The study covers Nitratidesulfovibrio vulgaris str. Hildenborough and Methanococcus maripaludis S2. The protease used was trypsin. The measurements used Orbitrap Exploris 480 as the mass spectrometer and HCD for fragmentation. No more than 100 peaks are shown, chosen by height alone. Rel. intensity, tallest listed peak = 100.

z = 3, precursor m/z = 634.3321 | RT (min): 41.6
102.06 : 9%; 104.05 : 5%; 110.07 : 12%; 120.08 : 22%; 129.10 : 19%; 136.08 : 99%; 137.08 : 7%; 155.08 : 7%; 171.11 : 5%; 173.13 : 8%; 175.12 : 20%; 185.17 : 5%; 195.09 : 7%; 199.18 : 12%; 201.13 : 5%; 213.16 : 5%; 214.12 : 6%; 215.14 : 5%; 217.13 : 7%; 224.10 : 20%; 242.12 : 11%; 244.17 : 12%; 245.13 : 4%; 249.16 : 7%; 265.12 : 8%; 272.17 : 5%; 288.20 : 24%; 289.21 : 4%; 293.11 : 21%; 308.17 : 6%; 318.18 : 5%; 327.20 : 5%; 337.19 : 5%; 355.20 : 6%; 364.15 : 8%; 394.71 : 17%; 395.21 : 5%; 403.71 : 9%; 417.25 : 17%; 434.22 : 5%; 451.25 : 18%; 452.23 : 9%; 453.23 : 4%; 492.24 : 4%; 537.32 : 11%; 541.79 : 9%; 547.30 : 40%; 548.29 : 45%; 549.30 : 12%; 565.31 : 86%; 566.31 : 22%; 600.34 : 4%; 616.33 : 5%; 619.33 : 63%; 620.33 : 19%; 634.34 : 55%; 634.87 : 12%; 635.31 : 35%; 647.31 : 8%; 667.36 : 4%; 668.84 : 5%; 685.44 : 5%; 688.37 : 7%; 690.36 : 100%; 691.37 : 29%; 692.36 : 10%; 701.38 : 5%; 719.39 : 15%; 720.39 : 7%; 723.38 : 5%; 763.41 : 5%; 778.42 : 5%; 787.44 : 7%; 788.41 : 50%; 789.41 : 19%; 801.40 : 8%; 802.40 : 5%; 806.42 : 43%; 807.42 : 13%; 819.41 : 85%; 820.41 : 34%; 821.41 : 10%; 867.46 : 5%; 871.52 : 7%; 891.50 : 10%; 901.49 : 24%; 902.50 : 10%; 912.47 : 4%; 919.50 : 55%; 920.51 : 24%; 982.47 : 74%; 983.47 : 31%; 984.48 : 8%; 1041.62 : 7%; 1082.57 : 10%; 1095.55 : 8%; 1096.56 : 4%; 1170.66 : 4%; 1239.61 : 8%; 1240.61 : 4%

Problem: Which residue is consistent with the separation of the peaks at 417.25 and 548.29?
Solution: Subtraction gives 131.04, which matches the residue mass of methionine (M) (131.04).

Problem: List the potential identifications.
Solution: HGIGSLPGSLYEAAMELR
Match confidence: very high
Next best: none in contention

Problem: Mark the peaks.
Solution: Imm-E 102.06, Imm-M 104.05, Imm-H 110.07, Imm-Y 136.08, Imm-Y isotope 137.08, PG internal 155.08, GI internal 171.11, SL-CO internal 173.13, y(1) 175.12, b(2) 195.09, SL internal 201.13, PGS-H2O internal 224.10, PGS internal 242.12, YE-CO internal 265.12, y(2) 288.20, y(2) isotope 289.21, YE internal 293.11, b(3) 308.17, GSLP internal 355.20, YEA internal 364.15, b(9)-H2O++ 394.71, b(9)-H2O++ isotope 395.21, b(9)++ 403.71, y(3) 417.25, b(5)-H2O 434.22, b(10)-H2O++ 451.25, b(5) 452.23, a(6) 537.32, b(11)++ 541.79, b(6)-H2O 547.30, y(4) 548.29, y(4) isotope 549.30, b(6) 565.31, b(6) isotope 566.31, y(5) 619.33, y(5) isotope 620.33, PGSLYE internal 647.31, y(12)++ 668.84, y(6) 690.36, y(6) isotope 691.37, y(6) 2nd isotope 692.36, b(8)-H2O 701.38, b(8) 719.39, b(8) isotope 720.39, a(9) 778.42, b(9)-H2O 788.41, b(9)-H2O isotope 789.41, y(7)-H2O 801.40, y(7)-H2O isotope 802.40, b(9) 806.42, b(9) isotope 807.42, y(7) 819.41, y(7) isotope 820.41, y(7) 2nd isotope 821.41, a(10) 891.50, b(10)-H2O 901.49, b(10)-H2O isotope 902.50, b(10) 919.50, b(10) isotope 920.51, y(8) 982.47, y(8) isotope 983.47, y(8) 2nd isotope 984.48, b(11) 1082.57, y(9) 1095.55, y(9) isotope 1096.56, y(11) 1239.61, y(11) isotope 1240.61

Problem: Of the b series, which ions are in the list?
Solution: b2, b3, b5, b6, b8, b9, b10 and b11.

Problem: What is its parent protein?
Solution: Glutamine synthetase, type I (glnA, Q725N2, Nitratidesulfovibrio vulgaris), residues 386 to 403.